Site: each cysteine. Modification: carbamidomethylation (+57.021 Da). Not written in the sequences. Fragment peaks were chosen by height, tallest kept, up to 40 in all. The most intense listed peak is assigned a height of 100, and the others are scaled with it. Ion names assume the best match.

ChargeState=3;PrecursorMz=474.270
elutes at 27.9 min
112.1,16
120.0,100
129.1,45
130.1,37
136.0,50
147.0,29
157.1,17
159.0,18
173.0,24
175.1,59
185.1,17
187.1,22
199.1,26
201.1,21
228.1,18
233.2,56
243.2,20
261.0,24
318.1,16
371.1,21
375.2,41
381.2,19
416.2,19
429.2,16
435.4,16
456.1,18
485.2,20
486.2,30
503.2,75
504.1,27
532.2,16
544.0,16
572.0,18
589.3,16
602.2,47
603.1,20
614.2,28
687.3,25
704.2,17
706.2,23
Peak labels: 175.1 -> y(1); 375.2 -> y(3); 503.2 -> y(4); 602.2 -> y(5); 261.0 -> b(2); 486.2 -> b(4); 706.2 -> b(6); 485.2 -> y(4)-H2O; 371.1 -> b(3)-H2O; 233.2 -> a(2); 120.0 -> imm. F; 136.0 -> imm. Y; 504.1 -> y(4) 13C; 603.1 -> y(5) 13C
Match: LFQPYGLVQSIR
How sure: 0.99
Calculated monoisotopic mass: 1419.7874 Da; Share of listed intensity explained: 52%; Cleavages seen: 7 of 11; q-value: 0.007

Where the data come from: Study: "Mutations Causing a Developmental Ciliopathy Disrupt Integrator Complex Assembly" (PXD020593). The study covers Drosophila melanogaster and Homo sapiens. The sample: strain: S2. Digestion enzyme: trypsin. Instrument = Orbitrap Fusion. Expect fragment mass errors of up to 0.5 m/z.